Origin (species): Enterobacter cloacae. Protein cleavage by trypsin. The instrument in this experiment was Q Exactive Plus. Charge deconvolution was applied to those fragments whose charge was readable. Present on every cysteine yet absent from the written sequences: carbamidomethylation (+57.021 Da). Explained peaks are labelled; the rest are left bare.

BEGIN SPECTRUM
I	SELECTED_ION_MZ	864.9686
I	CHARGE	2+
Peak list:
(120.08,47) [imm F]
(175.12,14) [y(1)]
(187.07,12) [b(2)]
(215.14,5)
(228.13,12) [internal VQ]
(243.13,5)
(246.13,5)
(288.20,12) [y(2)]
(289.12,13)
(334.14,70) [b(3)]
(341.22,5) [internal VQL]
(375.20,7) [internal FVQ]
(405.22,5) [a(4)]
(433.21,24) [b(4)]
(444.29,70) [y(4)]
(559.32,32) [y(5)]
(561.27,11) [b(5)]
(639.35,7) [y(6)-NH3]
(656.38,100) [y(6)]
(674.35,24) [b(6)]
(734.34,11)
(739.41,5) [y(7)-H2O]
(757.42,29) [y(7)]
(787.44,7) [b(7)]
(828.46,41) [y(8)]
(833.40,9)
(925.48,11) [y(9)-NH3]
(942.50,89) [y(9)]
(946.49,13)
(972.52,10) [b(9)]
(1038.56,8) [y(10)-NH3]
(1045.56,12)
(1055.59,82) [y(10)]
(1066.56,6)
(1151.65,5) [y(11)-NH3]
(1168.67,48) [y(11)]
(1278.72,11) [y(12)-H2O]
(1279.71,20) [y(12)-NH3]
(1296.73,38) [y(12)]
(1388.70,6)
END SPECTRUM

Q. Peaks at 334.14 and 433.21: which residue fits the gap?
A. The interval measures 99.07 and matches valine (V), residue mass 99.07.

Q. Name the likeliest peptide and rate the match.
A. DAFVQLLNATPN[Deamidated]GVIR - confident, 98%